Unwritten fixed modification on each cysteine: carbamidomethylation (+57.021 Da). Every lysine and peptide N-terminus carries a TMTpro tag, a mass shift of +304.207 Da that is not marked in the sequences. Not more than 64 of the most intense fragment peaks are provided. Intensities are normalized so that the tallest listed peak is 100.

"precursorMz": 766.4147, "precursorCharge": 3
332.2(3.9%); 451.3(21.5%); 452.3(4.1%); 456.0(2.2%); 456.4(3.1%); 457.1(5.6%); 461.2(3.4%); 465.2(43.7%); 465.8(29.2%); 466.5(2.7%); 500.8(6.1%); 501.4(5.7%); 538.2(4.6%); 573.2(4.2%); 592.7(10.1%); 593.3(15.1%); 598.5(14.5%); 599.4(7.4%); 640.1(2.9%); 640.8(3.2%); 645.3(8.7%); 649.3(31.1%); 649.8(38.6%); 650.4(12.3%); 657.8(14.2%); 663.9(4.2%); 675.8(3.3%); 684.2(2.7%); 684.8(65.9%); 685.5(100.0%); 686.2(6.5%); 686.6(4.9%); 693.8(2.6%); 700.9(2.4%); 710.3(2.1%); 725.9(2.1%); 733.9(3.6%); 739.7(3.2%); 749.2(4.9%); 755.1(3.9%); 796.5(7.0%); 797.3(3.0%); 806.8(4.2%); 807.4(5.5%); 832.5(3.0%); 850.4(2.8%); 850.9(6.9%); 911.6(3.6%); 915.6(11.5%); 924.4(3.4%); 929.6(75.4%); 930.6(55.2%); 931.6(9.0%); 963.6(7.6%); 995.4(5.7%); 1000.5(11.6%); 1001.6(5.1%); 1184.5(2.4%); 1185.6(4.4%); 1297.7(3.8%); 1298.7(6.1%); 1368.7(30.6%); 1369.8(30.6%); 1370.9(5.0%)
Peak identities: y1 +K = 451.3, y2 +F = 598.5, y3 +S = 685.5, y4 +F = 832.5, y5 +P = 929.6, y5(2+) = 465.2, y6 +A = 1000.5, y6(2+) = 500.8, y10(2+) = 693.8, b5 = 796.5, b9 = 1184.5, b9(2+) = 593.3, b10 +L = 1297.7, b11 +A = 1368.7, b11(2+) = 684.8, b14(2+) +PFS = 850.4, b4 or b10(2+) = 649.3, y1+i = 452.3, y2+i = 599.4, y5+i = 930.6, y6+i = 1001.6, b11+i = 1369.8
ID: SGSLFDSGELAPFSFK, 99%
Modified residues: only the fixed ones
Formula: C94[13C]14H163N19[15N]4O31
Monoisotopic mass: 2296.2236 Da
Precursor error: -0.6 ppm
Source protein: Ccs1/ResB-related putative cytochrome C-type biogenesis protein (KY5_4591, A0A291QD43)
Protein positions: 253-268
Precursor neutral mass: 2296.222 Da
Order not fixed by the main ion series: S1-F5, S7-E9

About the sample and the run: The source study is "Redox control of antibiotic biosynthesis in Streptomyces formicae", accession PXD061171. Organism(s): Streptomyces formicae. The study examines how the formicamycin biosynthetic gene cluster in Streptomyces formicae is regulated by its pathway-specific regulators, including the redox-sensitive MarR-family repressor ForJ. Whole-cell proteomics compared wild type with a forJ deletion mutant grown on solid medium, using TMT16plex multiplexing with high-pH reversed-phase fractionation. Sample conditions: material: whole-cell biomass; medium: SFM agar; time: 5 days growth. The peptides result from digestion with trypsin. The spectra come from Orbitrap Eclipse, and fragmentation was by CID. Expect fragment mass errors of up to 0.5 m/z.